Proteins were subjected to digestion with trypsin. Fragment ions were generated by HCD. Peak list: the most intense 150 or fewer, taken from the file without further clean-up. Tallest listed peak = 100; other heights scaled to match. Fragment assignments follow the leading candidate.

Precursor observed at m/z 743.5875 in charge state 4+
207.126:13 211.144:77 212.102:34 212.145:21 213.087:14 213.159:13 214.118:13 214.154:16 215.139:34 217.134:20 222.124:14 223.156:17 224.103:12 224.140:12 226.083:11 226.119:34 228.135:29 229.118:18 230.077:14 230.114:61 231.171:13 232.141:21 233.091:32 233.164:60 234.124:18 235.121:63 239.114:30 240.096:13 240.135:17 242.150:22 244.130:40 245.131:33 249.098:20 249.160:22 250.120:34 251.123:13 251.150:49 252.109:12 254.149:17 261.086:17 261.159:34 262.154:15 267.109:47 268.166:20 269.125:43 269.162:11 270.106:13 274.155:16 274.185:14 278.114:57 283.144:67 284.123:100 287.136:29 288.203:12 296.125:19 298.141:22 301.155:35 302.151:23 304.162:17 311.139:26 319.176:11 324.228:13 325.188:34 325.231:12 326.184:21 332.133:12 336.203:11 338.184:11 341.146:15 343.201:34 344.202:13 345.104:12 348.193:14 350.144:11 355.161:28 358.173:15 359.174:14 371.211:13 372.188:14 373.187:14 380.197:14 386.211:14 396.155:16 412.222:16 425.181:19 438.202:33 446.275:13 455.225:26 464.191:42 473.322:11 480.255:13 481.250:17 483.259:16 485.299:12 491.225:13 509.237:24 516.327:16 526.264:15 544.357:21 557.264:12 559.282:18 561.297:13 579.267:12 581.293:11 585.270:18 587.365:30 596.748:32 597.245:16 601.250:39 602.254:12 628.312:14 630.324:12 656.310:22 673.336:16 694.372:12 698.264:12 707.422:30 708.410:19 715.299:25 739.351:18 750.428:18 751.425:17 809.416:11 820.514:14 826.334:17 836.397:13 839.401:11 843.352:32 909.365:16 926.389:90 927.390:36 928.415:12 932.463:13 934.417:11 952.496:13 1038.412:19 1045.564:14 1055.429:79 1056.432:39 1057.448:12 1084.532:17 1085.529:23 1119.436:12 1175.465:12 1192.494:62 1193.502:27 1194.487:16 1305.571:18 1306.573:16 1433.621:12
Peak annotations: [(212.102, "b2"), (283.144, "b3"), (287.136, "y2-NH3"), (304.162, "y2"), (464.191, "y3"), (509.237, "b5-NH3"), (526.264, "b5"), (557.264, "b9++"), (601.250, "y4"), (602.254, "y4 M+1"), (656.310, "b6-NH3"), (673.336, "b6"), (698.264, "y5-NH3"), (715.299, "y5"), (826.334, "y6-NH3"), (836.397, "b7"), (843.352, "y6"), (926.389, "y7-CH4SO"), (927.390, "y7-CH4SO M+1"), (1055.429, "y8-CH4SO"), (1056.432, "y8-CH4SO M+1"), (1119.436, "y8"), (1192.494, "y9-CH4SO"), (1193.502, "y9-CH4SO M+1"), (1305.571, "y10-CH4SO"), (1306.573, "y10-CH4SO M+1")]
Rank 1: (+43.01)-APADKFYNYFLTQLHEM(+15.99)QNHC(+57.02)ER, probability 0.30 or APADK(+43.01)FYNYFLTQLHEM(+15.99)QNHC(+57.02)ER, probability 0.10
Neutral mass: 2970.321 Da